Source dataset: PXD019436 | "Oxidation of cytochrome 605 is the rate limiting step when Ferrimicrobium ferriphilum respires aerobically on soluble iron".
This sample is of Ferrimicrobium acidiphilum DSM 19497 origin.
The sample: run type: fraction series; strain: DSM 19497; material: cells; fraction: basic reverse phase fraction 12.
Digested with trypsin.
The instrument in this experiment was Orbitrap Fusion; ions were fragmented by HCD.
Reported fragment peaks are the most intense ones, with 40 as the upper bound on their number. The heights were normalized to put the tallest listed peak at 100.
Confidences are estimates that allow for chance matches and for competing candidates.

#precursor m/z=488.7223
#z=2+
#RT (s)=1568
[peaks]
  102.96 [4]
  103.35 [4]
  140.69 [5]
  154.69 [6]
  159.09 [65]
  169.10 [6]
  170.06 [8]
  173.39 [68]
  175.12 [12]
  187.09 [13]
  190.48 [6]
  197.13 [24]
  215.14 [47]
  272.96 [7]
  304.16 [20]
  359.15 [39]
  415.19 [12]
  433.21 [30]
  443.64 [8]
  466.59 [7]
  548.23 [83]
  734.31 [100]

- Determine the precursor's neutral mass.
  Take the m/z, subtract 1.00728, multiply what remains by 2, and you get 975.430 Da.

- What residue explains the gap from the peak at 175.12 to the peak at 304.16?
  The distance between the peaks is 129.04, which fits the residue mass of glutamate (E), 129.04.

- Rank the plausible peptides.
  WLEDEER, probability 98%

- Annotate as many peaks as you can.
  immonium W at 159.09; y1 at 175.12; y2 at 304.16; y3-H2O at 415.19; y3 at 433.21; y4 at 548.23

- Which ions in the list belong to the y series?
  y1, y2, y3 and y4.

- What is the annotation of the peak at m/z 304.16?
  m/z 304.16 is assigned as y2, that is, the last 2 residues (ER), charge 1+.